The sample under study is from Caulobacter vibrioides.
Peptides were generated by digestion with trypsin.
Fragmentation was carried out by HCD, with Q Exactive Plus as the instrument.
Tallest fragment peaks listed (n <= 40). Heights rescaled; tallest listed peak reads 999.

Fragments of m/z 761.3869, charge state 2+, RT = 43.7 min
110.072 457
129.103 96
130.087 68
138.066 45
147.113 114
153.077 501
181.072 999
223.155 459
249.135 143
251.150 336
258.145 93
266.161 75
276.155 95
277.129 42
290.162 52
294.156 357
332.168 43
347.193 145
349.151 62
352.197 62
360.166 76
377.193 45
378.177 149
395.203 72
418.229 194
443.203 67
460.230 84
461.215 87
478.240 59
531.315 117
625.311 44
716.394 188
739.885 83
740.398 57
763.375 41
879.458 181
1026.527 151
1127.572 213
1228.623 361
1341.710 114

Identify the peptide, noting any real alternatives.
#1 [Carbamyl]-HITTFYGQLAAEK (high)

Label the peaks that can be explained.
181.072 (b1), 153.077 (a1), 110.072 (immonium H), 1228.623 (y11), 294.156 (b2), 1127.572 (y10), 418.229 (y4), 716.394 (y7), 879.458 (y8), 1026.527 (y9), 347.193 (y3), 531.315 (y5), 147.113 (y1), 1341.710 (y12), 129.103 (y1-H2O), 276.155 (y2), 258.145 (y2-H2O), 266.161 (a2), 395.203 (b3), 130.087 (y1-NH3), 349.151 (internal YGQ), 478.240 (b4-H2O), 377.193 (b3-H2O), 625.311 (b5-H2O)

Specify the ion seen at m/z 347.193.
m/z 347.193 is labelled y3, which refers to the last 3 residues (AEK), charge 1+.

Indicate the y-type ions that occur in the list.
y1, y2, y3, y4, y5, y7, y8, y9, y10, y11 and y12.

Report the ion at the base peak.
That peak, m/z 181.072, is b1: the first residue (H), charge 1+.